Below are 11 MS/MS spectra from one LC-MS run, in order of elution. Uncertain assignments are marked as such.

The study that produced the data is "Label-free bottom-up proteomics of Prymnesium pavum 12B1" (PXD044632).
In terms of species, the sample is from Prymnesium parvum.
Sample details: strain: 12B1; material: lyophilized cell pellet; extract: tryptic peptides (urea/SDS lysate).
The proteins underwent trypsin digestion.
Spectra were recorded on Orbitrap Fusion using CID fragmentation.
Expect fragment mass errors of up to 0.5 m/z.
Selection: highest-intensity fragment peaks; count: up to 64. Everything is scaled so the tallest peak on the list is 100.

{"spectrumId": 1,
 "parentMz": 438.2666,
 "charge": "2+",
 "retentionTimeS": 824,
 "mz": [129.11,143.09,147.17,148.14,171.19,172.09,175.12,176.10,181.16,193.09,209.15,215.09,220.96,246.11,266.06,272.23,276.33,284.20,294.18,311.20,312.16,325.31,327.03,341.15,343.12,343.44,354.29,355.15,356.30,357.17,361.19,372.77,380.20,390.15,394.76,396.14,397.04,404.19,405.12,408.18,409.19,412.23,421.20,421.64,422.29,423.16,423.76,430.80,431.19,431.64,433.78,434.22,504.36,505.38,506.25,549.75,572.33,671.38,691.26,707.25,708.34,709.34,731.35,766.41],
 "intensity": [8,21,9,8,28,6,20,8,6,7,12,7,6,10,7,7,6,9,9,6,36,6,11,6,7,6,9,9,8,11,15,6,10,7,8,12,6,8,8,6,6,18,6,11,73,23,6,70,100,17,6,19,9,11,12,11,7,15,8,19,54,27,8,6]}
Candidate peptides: none found

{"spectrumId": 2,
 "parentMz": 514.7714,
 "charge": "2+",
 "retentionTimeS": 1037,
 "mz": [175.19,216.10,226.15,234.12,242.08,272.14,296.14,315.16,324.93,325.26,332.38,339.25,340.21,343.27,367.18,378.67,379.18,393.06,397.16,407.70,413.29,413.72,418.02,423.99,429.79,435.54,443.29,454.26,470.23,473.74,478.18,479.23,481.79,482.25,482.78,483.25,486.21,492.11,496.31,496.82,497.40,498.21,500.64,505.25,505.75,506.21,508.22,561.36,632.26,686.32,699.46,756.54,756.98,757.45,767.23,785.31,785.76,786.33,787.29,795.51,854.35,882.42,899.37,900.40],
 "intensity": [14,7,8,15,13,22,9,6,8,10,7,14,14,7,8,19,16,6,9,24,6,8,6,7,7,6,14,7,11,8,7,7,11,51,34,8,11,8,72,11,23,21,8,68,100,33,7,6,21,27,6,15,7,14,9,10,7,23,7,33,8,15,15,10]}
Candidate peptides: not identified

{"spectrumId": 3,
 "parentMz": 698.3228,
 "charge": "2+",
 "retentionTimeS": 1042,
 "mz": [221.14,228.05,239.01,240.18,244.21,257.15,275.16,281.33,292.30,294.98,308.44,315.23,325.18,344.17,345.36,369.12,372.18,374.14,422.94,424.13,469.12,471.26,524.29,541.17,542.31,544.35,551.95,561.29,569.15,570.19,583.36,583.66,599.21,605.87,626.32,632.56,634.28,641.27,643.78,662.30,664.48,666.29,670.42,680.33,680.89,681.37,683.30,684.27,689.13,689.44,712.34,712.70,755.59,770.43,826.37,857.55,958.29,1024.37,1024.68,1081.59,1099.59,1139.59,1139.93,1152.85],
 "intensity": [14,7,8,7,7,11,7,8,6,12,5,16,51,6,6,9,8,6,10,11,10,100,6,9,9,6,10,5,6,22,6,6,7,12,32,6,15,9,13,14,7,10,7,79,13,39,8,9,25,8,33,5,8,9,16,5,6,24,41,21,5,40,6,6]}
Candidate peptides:
1. DGAQPSQPDGQPAK [possible]
Fragment assignments:
y10 1024.68
y7 712.34
prec-H2O++ 689.13
b11 1081.59
y3 315.23
b7-H2O 666.29
b5 469.12
b7 684.27
b4 372.18
b3 244.21
a4 344.17

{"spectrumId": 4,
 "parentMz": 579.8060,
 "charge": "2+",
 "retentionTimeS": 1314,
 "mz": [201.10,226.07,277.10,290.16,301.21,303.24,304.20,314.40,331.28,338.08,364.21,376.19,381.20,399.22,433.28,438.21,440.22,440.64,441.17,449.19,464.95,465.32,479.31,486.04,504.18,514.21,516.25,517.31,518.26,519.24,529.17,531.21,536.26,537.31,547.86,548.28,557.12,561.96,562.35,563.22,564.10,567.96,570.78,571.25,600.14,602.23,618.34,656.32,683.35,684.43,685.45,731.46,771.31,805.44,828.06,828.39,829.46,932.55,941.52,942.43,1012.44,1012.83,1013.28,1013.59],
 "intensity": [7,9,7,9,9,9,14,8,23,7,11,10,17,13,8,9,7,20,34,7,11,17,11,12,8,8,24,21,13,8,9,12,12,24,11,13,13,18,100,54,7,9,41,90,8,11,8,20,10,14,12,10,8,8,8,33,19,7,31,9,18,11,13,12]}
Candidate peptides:
1. ARAEEAAELAK [likely]
Fragment assignments:
prec-H2O++ 571.25
b8 828.39
b9 941.52
y3 331.28
b8 13C 829.46
b10 1012.44
y5 531.21
y6 602.23
y7 731.46
b9 13C 942.43
y5-NH3 514.21
y2-NH3 201.10

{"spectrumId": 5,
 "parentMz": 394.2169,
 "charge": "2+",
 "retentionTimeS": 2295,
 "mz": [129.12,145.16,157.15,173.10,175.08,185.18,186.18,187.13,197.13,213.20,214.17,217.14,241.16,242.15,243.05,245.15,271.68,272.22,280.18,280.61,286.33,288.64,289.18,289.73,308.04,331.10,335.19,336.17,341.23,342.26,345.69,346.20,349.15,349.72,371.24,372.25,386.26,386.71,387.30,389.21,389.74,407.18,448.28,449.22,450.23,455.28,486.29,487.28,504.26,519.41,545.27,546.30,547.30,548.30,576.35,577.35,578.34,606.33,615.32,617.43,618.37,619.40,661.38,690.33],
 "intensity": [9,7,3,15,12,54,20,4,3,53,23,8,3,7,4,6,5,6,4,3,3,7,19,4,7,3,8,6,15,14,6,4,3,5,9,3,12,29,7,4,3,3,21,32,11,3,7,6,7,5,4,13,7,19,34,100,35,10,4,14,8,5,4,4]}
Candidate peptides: no reliable match

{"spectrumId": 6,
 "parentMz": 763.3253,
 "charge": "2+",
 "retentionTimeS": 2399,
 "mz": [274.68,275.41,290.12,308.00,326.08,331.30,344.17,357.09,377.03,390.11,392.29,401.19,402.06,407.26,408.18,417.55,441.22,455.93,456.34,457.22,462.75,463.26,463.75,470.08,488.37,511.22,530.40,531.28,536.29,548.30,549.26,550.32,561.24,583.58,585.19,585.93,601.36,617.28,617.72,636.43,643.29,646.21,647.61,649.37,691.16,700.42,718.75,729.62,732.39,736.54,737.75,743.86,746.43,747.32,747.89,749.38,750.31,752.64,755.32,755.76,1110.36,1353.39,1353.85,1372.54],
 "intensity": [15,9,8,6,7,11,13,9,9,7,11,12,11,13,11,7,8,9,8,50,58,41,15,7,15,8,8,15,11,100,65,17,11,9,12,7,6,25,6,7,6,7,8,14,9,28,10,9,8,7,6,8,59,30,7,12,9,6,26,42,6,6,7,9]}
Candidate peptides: not identified

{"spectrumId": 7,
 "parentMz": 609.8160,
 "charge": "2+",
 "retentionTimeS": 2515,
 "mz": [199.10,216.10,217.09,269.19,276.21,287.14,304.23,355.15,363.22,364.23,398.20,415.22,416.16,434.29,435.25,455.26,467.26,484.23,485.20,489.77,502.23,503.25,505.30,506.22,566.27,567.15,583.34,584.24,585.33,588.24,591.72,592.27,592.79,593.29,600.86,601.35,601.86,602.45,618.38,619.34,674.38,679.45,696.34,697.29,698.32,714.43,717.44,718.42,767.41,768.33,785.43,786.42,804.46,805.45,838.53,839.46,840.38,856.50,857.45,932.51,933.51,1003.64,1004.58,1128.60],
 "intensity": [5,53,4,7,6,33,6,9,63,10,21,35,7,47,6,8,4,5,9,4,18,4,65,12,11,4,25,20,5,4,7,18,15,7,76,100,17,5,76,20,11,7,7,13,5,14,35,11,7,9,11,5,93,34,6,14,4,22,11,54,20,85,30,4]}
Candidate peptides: not identified

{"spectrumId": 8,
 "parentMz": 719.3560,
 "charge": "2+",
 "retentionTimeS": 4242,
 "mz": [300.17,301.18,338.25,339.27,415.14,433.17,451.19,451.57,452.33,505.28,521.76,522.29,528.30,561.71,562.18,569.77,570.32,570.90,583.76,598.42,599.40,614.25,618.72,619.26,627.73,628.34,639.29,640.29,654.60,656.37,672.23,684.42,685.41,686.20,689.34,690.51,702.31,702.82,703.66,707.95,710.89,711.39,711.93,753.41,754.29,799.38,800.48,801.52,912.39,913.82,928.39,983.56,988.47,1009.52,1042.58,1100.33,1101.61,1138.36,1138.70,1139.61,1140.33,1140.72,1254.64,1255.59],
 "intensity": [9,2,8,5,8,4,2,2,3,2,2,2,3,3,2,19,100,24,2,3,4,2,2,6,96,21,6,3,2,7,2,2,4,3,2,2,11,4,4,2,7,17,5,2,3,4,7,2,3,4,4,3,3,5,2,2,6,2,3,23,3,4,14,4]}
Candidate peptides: unknown

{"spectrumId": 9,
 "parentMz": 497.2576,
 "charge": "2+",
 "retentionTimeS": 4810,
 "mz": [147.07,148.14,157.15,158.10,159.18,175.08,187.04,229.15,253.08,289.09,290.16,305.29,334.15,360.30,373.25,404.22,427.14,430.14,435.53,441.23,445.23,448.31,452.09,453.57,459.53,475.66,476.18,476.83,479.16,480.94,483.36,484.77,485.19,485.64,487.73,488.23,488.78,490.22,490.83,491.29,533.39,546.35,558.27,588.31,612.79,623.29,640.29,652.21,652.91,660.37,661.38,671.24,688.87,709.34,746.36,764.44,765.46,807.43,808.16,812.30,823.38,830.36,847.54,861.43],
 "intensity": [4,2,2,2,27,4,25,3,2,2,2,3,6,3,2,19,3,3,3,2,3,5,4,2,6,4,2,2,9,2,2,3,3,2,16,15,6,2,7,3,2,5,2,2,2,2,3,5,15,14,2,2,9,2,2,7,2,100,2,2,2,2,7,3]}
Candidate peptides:
1. SVFNWNVK [probable]
Fragment assignments:
y6 807.43
b2 187.04
y6++ 404.22
prec-H2O++ 488.23
y5 660.37
b7 847.54
b3 334.15
y4 546.35
b4 448.31
y1 147.07
y2-NH3 229.15
b4-H2O 430.14
y3 360.30
b7-NH3 830.36
y5 13C 661.38

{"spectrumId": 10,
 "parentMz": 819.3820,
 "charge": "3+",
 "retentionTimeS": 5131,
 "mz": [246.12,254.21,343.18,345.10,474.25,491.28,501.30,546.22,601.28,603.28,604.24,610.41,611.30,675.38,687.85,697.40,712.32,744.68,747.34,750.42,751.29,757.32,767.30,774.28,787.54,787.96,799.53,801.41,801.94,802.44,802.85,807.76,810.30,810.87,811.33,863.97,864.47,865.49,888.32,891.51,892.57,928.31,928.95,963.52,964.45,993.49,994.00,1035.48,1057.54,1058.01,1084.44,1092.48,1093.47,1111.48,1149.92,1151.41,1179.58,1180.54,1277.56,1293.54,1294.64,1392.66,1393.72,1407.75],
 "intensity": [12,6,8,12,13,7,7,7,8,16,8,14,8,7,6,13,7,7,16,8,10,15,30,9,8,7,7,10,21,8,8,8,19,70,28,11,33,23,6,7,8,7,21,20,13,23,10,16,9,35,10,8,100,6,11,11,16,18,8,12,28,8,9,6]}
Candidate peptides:
1. ASIAEEESFAADSEKPAIPHDEL [probable]
Fragment assignments:
y20++ 1093.47
b19-H2O++ 963.52
b10 1035.48
y14++ 747.34
y5 610.41
y16++ 863.97
y21++ 1149.92
y19++ 1057.54
b4 343.18
b6 601.28
b8-H2O 799.53
y8 891.51
b7-H2O 712.32
y17++ 928.31
b3-H2O 254.21

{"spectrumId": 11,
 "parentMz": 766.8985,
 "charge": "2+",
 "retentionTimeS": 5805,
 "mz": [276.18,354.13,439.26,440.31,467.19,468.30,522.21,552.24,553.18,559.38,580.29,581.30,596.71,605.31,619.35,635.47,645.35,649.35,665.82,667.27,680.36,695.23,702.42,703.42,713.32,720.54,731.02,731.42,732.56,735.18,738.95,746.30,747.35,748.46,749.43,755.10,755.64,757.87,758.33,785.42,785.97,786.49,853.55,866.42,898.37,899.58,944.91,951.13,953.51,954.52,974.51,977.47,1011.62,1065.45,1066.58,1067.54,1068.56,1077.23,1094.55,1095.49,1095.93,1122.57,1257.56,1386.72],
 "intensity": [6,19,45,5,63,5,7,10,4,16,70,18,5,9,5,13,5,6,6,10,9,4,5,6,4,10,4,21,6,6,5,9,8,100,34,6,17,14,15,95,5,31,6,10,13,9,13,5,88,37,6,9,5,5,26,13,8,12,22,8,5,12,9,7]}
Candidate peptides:
1. FLNM[+15.9949]LIPEPDISK [likely]
Fragment assignments:
b6 748.46
y7 785.42
y10++ 580.29
b6 13C 749.43
b6-NH3 731.42
y5 559.38
prec-H2O++ 757.87
b5 635.47
b12 1386.72
b4 522.21
b8 974.51
b6-NH3 13C 732.56
y9 1011.62